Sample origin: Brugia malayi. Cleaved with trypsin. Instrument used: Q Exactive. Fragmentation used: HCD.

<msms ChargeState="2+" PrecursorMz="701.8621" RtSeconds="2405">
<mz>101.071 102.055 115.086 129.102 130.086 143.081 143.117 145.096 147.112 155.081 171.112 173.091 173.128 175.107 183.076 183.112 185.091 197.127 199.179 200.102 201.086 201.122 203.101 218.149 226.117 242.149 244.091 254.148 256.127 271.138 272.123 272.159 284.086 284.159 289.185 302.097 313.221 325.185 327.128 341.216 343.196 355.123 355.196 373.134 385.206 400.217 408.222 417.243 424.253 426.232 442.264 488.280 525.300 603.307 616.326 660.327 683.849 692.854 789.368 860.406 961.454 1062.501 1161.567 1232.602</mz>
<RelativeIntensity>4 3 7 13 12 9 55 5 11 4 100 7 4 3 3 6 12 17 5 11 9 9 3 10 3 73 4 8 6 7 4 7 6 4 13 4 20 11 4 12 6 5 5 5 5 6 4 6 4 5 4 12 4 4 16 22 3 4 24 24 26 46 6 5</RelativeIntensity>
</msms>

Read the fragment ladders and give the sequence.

Precursor m/z 701.8621 at 2+ works out to 1401.710 Da neutral mass.

Stepping through the y ions from the C-terminus, beginning from water plus a proton (19.018):
y1 147.112: +128.094 = K
y2 218.149: +71.037 = A
y3 289.185: +71.036 = A
y4 417.243: +128.058 = Q
y5 488.280: +71.037 = A
y6 603.307: +115.027 = D
y7 660.327: +57.020 = G
y8 789.368: +129.041 = E
y9 860.406: +71.038 = A
y10 961.454: +101.048 = T
y11 1062.501: +101.047 = T
y12 1161.567: +99.066 = V
y13 1232.602: +71.035 = A
How far from the last y ion to MH+? 170.11 = tentatively A + V, or G + L/I, order unknown

b ions in order from the N-terminus, measured from a proton (1.007):
b2 171.112: +170.105 = tentatively A + V, or G + L/I, order unknown
b3 242.149: +71.037 = A
b4 341.216: +99.067 = V
b5 442.264: +101.048 = T

What the steps support is (170.105 Da)AVTTAEGDAQAAK; they leave the rest open.

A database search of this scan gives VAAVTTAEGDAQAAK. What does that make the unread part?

170.105 Da is VA, whose residues add up to 170.106.
Its calculated mass is 1401.710 Da, and the precursor gives 1401.710.

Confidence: confident
Annotation: 101.071 = immonium Q | 102.055 = immonium E | 115.086 = int(AA-CO) | 129.102 = y1-H2O | 130.086 = y1-NH3 | 143.081 = int(AA) | 143.117 = a2 | 145.096 = int(TA-CO) | 147.112 = y1 | 155.081 = int(TA-H2O) | 171.112 = b2 | 173.091 = int(TA) | 175.107 = int(TT-CO) | 183.076 = int(AE-H2O) | 185.091 = int(TT-H2O) | 200.102 = int(AQ) | 201.086 = int(AE) | 201.122 = y2-NH3 | 203.101 = int(TT) | 218.149 = y2 | 242.149 = b3 | 244.091 = int(GDA) | 271.138 = int(AQA) | 272.159 = y3-NH3 | 284.086 = int(EGD-H2O) | 289.185 = y3 | 302.097 = int(EGD) | 313.221 = a4 | 341.216 = b4 | 343.196 = int(AAVT) | 373.134 = int(AEGD) | 400.217 = y4-NH3 | 417.243 = y4 | 424.253 = b5-H2O | 442.264 = b5 | 488.280 = y5 | 525.300 = b6-H2O | 603.307 = y6 | 660.327 = y7 | 692.854 = parent-H2O 2+ | 789.368 = y8 | 860.406 = y9 | 961.454 = y10 | 1062.501 = y11 | 1161.567 = y12 | 1232.602 = y13